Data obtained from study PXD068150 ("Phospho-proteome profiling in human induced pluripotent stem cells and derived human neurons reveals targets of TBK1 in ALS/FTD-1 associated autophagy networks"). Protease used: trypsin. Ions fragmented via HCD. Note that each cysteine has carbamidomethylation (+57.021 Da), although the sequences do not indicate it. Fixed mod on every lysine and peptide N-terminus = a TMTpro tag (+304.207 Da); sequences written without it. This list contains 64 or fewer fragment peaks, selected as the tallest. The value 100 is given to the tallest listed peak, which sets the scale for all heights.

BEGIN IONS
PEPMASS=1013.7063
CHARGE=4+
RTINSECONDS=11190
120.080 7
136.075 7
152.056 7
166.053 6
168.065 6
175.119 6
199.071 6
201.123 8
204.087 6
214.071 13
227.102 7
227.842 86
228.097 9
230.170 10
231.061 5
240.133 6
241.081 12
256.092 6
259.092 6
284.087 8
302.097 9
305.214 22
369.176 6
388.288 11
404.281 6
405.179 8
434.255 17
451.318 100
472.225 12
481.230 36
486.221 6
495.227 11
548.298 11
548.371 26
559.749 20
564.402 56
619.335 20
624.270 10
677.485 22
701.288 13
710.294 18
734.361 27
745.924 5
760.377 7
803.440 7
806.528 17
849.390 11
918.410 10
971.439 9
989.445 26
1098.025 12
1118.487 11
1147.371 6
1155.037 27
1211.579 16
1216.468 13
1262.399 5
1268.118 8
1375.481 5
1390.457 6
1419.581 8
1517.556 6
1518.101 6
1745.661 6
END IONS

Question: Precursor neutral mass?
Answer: 4050.796 Da, i.e. (m/z − 1.00728) × 4.

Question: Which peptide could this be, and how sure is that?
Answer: EGGADDS[Phospho]AEEGDLLDDDDNEDRGDDQLELIK
Match probability: 99%

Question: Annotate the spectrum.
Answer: internal DD at 231.06, internal EE-H2O at 241.08, internal EE at 259.09, internal ADD at 302.10, intact tag at 305.21, b1+ at 434.26, y1+ at 451.32, internal DQLE at 486.22, b3+ at 548.30, y2+ at 564.40, b4+ at 619.34, y3+ at 677.49, b5+ at 734.36, y10++ at 745.92, y11++ at 803.44, y4+ at 806.53, b6+ at 849.39, b7-H3PO4+ at 918.41, b8-H3PO4+ at 989.45, b9-H3PO4+ at 1118.49, y17++ at 1155.04, y18++ at 1211.58, b9+ at 1216.47, y19++ at 1268.12, b12-H3PO4+ at 1419.58, b12+ at 1517.56, b26-H3PO4++ at 1518.10

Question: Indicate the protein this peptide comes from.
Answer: Heterogeneous nuclear ribonucleoproteins C1/C2 (HNRNPC, P07910), residues 254 to 284.

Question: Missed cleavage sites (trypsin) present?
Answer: 1 missed, following R22.

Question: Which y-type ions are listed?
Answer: y1, y2, y3, y4, y10, y11, y17, y18 and y19.